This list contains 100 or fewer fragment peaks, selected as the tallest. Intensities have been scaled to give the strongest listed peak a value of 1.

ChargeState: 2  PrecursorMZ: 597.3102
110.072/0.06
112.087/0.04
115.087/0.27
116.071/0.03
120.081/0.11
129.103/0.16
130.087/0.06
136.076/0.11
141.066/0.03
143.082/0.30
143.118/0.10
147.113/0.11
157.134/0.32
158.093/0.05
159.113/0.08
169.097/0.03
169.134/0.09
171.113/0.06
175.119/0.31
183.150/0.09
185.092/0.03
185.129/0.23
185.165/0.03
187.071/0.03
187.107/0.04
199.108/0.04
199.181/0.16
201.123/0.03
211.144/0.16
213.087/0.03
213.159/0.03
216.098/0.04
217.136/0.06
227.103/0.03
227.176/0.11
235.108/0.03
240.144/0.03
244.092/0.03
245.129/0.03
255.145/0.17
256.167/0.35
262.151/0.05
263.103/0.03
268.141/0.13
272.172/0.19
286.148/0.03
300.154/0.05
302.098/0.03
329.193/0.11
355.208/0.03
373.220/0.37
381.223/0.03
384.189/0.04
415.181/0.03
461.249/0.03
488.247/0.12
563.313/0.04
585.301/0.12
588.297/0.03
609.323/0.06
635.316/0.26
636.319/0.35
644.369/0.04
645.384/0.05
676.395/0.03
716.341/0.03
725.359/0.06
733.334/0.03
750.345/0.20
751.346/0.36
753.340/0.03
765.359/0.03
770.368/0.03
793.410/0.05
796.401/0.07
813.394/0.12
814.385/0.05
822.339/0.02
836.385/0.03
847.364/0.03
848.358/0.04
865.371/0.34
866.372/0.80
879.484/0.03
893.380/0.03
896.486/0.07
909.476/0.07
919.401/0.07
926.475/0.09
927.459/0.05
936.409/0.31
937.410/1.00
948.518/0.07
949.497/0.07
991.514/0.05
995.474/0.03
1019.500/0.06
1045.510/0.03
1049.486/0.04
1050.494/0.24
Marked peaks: 175.119 = y1, 488.247 = y4, 585.301 = y5, 716.341 = y6, 813.394 = y7, 926.475 = y8, 268.141 = b2, 381.223 = b3, 609.323 = b5, 793.410 = b7, 1019.500 = b9, 158.093 = y1-17, 286.148 = y2-18, 384.189 = y3-17, 461.249 = b4-17, 240.144 = a2, 112.087 = immonium R-17
Likeliest peptide: [Gln->pyro-Glu]-QRLPMPSPER 90%
Formula: C51H84N16O15S; Cleavages seen: 7 of 9; From protein: Large ribosomal subunit protein uL29m (MRPL47, Q9HD33); Protein positions: 122-131; Species: Homo sapiens; Precursor neutral mass: 1192.606 Da; Stretches of unproven order: Q1-R2, P8-E9
Apparently also in the isolation window: AALADDFDTPR (2+), giving 143.082 = b2, 256.167 = b3, 272.172 = y2, 373.220 = y3, 635.316 = y5, 750.345 = y6, 865.371 = y7, 936.409 = y8, 1049.486 = y9

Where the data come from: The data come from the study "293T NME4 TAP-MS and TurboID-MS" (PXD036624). Source species: Homo sapiens. The sample: strain: HEK293T; material: cells; treatment: bait: NME4. Digestion enzyme: trypsin. Spectra were acquired by HCD fragmentation; the instrument was Q Exactive HF.